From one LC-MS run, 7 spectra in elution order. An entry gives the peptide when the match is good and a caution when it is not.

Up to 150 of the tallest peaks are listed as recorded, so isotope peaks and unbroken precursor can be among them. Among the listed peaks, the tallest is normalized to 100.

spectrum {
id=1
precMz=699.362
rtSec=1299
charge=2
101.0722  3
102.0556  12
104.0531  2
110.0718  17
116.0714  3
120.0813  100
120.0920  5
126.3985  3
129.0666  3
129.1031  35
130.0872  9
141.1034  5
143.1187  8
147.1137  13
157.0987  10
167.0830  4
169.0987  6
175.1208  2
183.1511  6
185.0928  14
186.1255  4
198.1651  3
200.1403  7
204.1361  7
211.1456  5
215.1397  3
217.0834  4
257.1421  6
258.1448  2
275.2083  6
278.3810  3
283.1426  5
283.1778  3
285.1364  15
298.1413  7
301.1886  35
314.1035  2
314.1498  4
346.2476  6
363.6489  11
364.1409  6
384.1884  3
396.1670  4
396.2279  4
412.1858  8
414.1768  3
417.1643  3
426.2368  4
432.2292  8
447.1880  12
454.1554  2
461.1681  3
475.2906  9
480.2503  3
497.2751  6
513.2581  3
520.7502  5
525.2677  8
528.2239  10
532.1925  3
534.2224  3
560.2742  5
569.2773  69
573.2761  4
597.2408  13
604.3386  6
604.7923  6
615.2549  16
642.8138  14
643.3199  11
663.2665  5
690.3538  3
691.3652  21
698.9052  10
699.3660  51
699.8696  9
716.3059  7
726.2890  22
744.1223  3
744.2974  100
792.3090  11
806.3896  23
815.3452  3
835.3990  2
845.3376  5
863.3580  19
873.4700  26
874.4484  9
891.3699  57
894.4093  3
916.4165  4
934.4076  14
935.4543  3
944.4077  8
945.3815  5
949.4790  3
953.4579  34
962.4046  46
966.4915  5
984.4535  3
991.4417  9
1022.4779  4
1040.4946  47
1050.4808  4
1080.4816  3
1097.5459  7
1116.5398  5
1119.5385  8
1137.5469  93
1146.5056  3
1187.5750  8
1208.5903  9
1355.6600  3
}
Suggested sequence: LPANEPGSSIMPGK (very likely)
Elemental formula: C60H100N16O20S; Calculated monoisotopic mass: 1396.7021 Da; Backbone bonds with an ion: 9 of 13; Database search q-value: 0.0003; Precursor neutral mass: 1396.709 Da
Assigned peaks: 102.0556 is E immonium | 104.0531 is M immonium | 129.1031 is y1-H2O | 130.0872 is y1-NH3 | 147.1137 is y1 | 183.1511 is a2 | 186.1255 is y2-H2O | 204.1361 is y2 | 211.1456 is b2 | 283.1778 is y3-H2O | 301.1886 is y3 | 396.2279 is b4 | 432.2292 is y4 | 497.2751 is a5 | 525.2677 is b5 | 642.8138 is y13++ | 643.3199 is y13++ isotope | 690.3538 is precursor-H2O++ | 699.3660 is precursor++ | 699.8696 is precursor++ isotope | 835.3990 is b9-H2O | 949.4790 is b10-NH3 | 966.4915 is b10 | 1097.5459 is b11 | 1116.5398 is y11 | 1187.5750 is y12
Likely co-fragmented peptide: HFENSEFAPSFDSEEAKK [z=3] - 275.2083 is y2 | 285.1364 is b2 | 346.2476 is y3 | 414.1768 is b3 | 475.2906 is y4 | 528.2239 is b4 | 615.2549 is b5 | 691.3652 is y6 | 744.2974 is b6 | 806.3896 is y7 | 891.3699 is b7 | 953.4579 is y8 | 962.4046 is b8 | 1040.4946 is y9 | 1137.5469 is y10 | 1208.5903 is y11 | 1355.6600 is y12

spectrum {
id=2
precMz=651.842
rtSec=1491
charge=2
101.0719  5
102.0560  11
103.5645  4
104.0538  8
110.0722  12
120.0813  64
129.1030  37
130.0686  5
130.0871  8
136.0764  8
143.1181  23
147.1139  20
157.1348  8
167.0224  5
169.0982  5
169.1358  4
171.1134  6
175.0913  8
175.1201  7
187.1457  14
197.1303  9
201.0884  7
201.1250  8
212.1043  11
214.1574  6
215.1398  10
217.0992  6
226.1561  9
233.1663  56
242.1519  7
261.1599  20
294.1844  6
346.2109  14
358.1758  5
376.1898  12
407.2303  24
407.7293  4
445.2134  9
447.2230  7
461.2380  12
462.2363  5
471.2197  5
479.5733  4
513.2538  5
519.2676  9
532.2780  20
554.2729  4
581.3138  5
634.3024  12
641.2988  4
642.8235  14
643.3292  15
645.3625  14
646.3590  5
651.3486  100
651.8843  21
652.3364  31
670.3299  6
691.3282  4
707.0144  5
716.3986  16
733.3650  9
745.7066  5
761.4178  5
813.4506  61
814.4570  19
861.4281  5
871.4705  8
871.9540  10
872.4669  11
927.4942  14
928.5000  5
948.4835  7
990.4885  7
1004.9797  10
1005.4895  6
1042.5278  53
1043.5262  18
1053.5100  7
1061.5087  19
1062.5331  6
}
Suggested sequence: FLDNPALADGAAK (near certain)
Elemental formula: C58H91N15O19; Calculated monoisotopic mass: 1301.6616 Da; Backbone bonds with an ion: 9 of 12; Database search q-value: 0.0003; Precursor neutral mass: 1301.669 Da
Assigned peaks: 120.0813 is F immonium | 129.1030 is y1-H2O | 130.0871 is y1-NH3 | 147.1139 is y1 | 169.0982 is internal PA | 201.1250 is y2-NH3 | 212.1043 is internal NP | 233.1663 is a2 | 261.1599 is b2 | 346.2109 is y4 | 358.1758 is b3-H2O | 376.1898 is b3 | 407.2303 is y9++ | 407.7293 is y9++ isotope | 461.2380 is y5 | 513.2538 is y11-NH3++ | 532.2780 is y6 | 641.2988 is b6-NH3 | 643.3292 is precursor-NH3++ | 645.3625 is y7 | 716.3986 is y8 | 813.4506 is y9 | 814.4570 is y9 isotope | 927.4942 is y10 | 928.5000 is y10 isotope | 1042.5278 is y11 | 1043.5262 is y11 isotope

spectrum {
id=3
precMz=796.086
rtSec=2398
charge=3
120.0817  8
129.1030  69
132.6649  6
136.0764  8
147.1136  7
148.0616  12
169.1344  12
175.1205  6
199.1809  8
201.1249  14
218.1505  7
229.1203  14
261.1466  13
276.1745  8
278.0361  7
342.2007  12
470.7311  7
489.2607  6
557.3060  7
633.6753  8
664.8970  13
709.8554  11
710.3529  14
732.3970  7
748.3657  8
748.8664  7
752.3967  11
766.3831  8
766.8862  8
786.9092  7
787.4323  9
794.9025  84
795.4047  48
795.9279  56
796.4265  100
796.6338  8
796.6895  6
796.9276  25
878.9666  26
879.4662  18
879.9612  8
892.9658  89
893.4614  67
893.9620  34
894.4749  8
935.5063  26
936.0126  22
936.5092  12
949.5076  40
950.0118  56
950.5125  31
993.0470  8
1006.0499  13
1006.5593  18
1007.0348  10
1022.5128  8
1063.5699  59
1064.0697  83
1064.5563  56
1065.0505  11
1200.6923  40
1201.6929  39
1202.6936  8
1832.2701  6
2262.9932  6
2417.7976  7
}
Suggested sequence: REEFLSRPMGTNLGPVIIDLE (very likely)
Elemental formula: C105H172N28O33S; Calculated monoisotopic mass: 2385.2362 Da; Backbone bonds with an ion: 6 of 20; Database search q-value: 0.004; Precursor neutral mass: 2385.236 Da
Assigned peaks: 120.0817 is F immonium | 148.0616 is y1 | 261.1466 is y2 | 489.2607 is y4 | 709.8554 is b12++ | 710.3529 is b12++ isotope | 892.9658 is b16++ | 893.4614 is b16++ isotope | 893.9620 is b16++ 2nd isotope | 949.5076 is b17++ | 950.0118 is b17++ isotope | 950.5125 is b17++ 2nd isotope | 1006.0499 is b18++ | 1006.5593 is b18++ isotope | 1063.5699 is b19++ | 1064.0697 is b19++ isotope

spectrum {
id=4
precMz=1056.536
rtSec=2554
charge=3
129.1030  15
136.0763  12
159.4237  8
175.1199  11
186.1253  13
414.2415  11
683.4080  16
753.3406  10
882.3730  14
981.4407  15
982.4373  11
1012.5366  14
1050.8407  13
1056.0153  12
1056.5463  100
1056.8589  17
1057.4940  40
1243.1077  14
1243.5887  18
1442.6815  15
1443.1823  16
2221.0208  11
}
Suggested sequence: VGKEGVITVEEAKGMETTLDVVEGMQFDR (toss-up)
Precursor neutral mass: 3166.586 Da
Assigned peaks: 129.1030 is a2 | 175.1199 is y1 | 186.1253 is internal GK | 414.2415 is b4 | 683.4080 is b7 | 753.3406 is y6 | 882.3730 is y7 | 981.4407 is y8 | 982.4373 is y8 isotope | 1050.8407 is precursor-NH3+++ | 1243.1077 is y22++

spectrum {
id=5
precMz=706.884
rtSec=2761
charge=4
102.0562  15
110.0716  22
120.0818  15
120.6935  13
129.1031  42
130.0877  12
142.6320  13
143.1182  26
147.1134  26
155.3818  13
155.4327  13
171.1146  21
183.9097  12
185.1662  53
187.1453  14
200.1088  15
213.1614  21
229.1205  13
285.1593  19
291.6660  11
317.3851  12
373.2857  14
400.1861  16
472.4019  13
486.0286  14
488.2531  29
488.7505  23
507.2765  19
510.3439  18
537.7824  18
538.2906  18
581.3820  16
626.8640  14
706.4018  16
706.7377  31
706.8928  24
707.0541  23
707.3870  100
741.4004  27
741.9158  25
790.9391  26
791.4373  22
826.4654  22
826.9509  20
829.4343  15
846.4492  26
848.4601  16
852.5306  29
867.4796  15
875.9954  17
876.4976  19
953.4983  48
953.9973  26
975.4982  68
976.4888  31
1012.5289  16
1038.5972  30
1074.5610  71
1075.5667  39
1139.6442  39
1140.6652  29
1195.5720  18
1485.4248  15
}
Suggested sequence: AALNHPELEVVAVNDLTDAGTLAHLLK (very likely)
Elemental formula: C125H206N34O40; Calculated monoisotopic mass: 2823.5131 Da; Backbone bonds with an ion: 15 of 26; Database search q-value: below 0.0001; Precursor neutral mass: 2823.507 Da
Assigned peaks: 102.0562 is E immonium | 110.0716 is H immonium | 129.1031 is y1-H2O | 130.0877 is y1-NH3 | 143.1182 is internal VA-CO | 147.1134 is y1 | 171.1146 is internal VA | 187.1453 is y3++ | 229.1205 is internal EV | 285.1593 is internal AVN | 373.2857 is y3 | 400.1861 is internal AVND | 488.2531 is b9++ | 488.7505 is b9++ isotope | 507.2765 is b5 | 510.3439 is y4 | 537.7824 is b10++ | 581.3820 is y5 | 626.8640 is y12++ | 706.8928 is precursor++++ | 741.4004 is y14++ | 790.9391 is y15++ | 791.4373 is y15++ isotope | 826.4654 is y16++ | 829.4343 is b8-NH3 | 846.4492 is b8 | 852.5306 is y8 | 867.4796 is y17-NH3++ | 875.9954 is y17++ | 876.4976 is y17++ isotope | 975.4982 is b9 | 1038.5972 is y10 | 1074.5610 is b10 | 1075.5667 is b10 isotope | 1139.6442 is y11

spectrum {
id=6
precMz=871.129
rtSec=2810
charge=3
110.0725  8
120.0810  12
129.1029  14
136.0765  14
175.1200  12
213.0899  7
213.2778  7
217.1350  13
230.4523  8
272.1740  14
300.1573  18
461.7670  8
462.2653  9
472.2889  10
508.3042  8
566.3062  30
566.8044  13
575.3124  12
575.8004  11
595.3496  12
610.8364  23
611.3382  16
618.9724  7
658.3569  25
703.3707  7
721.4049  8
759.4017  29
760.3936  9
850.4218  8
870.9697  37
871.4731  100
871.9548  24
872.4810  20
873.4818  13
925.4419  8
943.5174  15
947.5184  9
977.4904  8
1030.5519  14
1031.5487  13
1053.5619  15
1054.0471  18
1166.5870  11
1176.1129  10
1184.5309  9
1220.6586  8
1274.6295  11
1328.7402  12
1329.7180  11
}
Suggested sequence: IPVDAVIEAGTTAVDESALTGESLPR (very likely)
Elemental formula: C112H187N29O42; Calculated monoisotopic mass: 2610.3388 Da; Backbone bonds with an ion: 9 of 25; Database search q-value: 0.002; Precursor neutral mass: 2610.365 Da
Assigned peaks: 175.1200 is y1 | 272.1740 is y2 | 472.2889 is y4 | 595.3496 is b6 | 658.3569 is y6 | 759.4017 is y7 | 943.5174 is y9 | 947.5184 is b10-H2O | 1030.5519 is y10 | 1031.5487 is y10 isotope | 1220.6586 is b13-H2O | 1274.6295 is y12

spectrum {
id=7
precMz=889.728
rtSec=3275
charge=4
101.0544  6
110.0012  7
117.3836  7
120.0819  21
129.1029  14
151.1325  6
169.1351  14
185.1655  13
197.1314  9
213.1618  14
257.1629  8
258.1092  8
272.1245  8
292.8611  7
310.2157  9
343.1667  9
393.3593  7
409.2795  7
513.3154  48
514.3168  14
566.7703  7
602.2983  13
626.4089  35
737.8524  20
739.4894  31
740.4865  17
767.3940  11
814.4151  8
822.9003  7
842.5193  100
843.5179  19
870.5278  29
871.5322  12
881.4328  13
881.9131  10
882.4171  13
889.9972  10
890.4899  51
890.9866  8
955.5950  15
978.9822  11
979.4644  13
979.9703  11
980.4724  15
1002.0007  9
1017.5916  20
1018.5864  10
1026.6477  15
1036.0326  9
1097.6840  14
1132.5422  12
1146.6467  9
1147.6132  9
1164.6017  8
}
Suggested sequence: VLPVPMMNIINGGAHAPNNLDIQEFMIIPLGAR (very likely)
Elemental formula: C159H259N43O43S3; Calculated monoisotopic mass: 3554.8564 Da; Backbone bonds with an ion: 9 of 32; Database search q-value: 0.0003; Precursor neutral mass: 3554.883 Da
Assigned peaks: 120.0819 is F immonium | 185.1655 is a2 | 213.1618 is b2 | 257.1629 is y5++ | 310.2157 is b3 | 343.1667 is internal NLD | 409.2795 is b4 | 513.3154 is y5 | 514.3168 is y5 isotope | 626.4089 is y6 | 739.4894 is y7 | 740.4865 is y7 isotope | 870.5278 is y8 | 871.5322 is y8 isotope | 1017.5916 is y9 | 1018.5864 is y9 isotope | 1146.6467 is y10

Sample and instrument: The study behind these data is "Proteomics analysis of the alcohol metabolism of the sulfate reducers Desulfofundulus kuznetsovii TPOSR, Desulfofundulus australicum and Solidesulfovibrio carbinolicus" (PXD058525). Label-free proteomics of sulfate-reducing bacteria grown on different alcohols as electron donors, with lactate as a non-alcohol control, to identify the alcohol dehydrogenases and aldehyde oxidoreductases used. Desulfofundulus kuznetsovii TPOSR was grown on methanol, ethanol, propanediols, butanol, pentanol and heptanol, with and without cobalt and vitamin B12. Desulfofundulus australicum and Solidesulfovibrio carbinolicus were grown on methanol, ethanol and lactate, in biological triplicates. Recorded for this sample: material: cells; genotype: wild type; treatment: electron donor: methanol; dose: 20 mM; medium: sulfate basal medium with cobalt and vitamin B12; time: mid-exponential phase. Digest: trypsin. Instrument used: Orbitrap Exploris 480. Fragmentation used: HCD.